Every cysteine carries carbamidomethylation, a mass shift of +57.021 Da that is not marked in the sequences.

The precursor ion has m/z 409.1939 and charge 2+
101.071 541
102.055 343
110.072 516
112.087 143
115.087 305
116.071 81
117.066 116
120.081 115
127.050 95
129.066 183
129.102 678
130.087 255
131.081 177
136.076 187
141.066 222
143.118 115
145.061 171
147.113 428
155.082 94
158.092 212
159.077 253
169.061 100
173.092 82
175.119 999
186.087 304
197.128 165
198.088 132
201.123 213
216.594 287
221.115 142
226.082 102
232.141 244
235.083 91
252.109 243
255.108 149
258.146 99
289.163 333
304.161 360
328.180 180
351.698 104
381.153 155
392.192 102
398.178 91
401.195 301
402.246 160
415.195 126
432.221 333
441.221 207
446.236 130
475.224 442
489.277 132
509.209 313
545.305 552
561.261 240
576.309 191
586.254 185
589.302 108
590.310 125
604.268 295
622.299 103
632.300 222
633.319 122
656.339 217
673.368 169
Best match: GGAADVDGR (prob. 99%)
Modifications: none
Calculated monoisotopic mass: 816.3726 Da
Explained intensity: 17%
Backbone bonds with an ion: 5 of 8
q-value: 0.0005
Protein match: Afadin (AFDN, P55196)
Stretches of unproven order: G1-A3, V6-D7
Fragment matches:
101.071 541 unknown
102.055 343 unknown
110.072 516 unknown
112.087 143 imm(R-NH3)
115.087 305 unknown
116.071 81 unknown
117.066 116 unknown
120.081 115 unknown
127.050 95 unknown
129.066 183 unknown
129.102 678 unknown
130.087 255 unknown
131.081 177 unknown
136.076 187 unknown
141.066 222 unknown
143.118 115 unknown
145.061 171 unknown
147.113 428 unknown
155.082 94 unknown
158.092 212 a3
159.077 253 unknown
169.061 100 unknown
173.092 82 unknown
175.119 999 y1
186.087 304 b3
197.128 165 unknown
198.088 132 unknown
201.123 213 unknown
216.594 287 unknown
221.115 142 unknown
226.082 102 unknown
232.141 244 y2
235.083 91 unknown
252.109 243 unknown
255.108 149 unknown
258.146 99 unknown
289.163 333 unknown
304.161 360 unknown
328.180 180 unknown
351.698 104 unknown
381.153 155 unknown
392.192 102 unknown
398.178 91 unknown
401.195 301 unknown
402.246 160 unknown
415.195 126 unknown
432.221 333 unknown
441.221 207 unknown
446.236 130 y4
475.224 442 unknown
489.277 132 unknown
509.209 313 unknown
545.305 552 unknown
561.261 240 y5
576.309 191 unknown
586.254 185 unknown
589.302 108 unknown
590.310 125 unknown
604.268 295 unknown
622.299 103 unknown
632.300 222 y6
633.319 122 unknown
656.339 217 unknown
673.368 169 unknown

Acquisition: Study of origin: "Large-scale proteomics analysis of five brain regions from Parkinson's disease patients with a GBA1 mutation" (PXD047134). Organism of origin: Homo sapiens. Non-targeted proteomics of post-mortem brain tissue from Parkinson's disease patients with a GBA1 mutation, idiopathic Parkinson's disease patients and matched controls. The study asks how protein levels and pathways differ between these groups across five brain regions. The proteins had been digested by trypsin. Data were collected with HCD fragmentation on Q Exactive HF.